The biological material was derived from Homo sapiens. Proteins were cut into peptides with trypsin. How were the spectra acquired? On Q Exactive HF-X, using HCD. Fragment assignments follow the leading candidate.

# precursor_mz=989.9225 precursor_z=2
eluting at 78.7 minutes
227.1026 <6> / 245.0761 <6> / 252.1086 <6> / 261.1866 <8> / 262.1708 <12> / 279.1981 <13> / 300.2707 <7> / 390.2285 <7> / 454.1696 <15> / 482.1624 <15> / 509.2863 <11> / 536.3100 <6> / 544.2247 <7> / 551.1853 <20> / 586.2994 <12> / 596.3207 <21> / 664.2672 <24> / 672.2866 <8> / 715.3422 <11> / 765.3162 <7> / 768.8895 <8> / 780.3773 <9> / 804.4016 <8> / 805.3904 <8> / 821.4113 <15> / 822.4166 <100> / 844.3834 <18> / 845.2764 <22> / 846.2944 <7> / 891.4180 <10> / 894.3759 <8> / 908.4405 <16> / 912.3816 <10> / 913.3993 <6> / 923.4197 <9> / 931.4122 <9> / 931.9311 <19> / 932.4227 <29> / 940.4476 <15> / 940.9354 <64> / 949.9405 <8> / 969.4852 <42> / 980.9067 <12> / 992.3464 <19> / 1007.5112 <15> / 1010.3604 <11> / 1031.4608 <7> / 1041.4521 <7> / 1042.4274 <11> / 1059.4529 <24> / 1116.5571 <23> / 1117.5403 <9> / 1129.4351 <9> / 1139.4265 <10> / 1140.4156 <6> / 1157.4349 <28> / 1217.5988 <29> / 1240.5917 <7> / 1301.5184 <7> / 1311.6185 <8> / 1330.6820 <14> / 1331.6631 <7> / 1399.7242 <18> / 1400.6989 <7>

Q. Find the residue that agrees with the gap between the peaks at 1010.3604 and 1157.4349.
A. That is a gap of 147.0745, so it matches phenylalanine (F) (residue mass 147.0684).

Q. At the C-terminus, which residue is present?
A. K (lysine).

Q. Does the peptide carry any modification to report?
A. Yes. To be listed: phosphorylation on S5 and a SILAC label on K16.

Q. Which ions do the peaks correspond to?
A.
mz,ion
279.1981,y2
509.2863,y4
596.3207,y5
822.4166,y7
969.4852,y8
1116.5571,y9
1217.5988,y10
1330.6820,y11
932.4227,y15++
482.1624,b4
1010.3604,b8
1157.4349,b9
261.1866,y2-H2O
262.1708,y2-NH3
390.2285,y3-H2O
804.4016,y7-H2O
805.3904,y7-NH3
1399.7242,y12-H3PO4
768.8895,y13-H3PO4++
923.4197,y15-H2O++
551.1853,b5-H3PO4
664.2672,b6-H3PO4
765.3162,b7-H3PO4
845.2764,b7-H2O
912.3816,b8-H3PO4
992.3464,b8-H2O
1059.4529,b9-H3PO4
1139.4265,b9-H2O
1140.4156,b9-NH3
454.1696,a4
1129.4351,a9
940.9354,prec-H3PO4++
980.9067,prec-H2O++
227.1026,int. PE
252.1086,int. NH
544.2247,int. PESTE
672.2866,int. PESTEQ

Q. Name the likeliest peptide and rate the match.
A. DDNHS[Phospho]LTFFPESTEQK[Label:2H(4)] (99%)

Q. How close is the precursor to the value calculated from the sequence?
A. The calculated m/z is 989.9220, so the error is +0.5 ppm.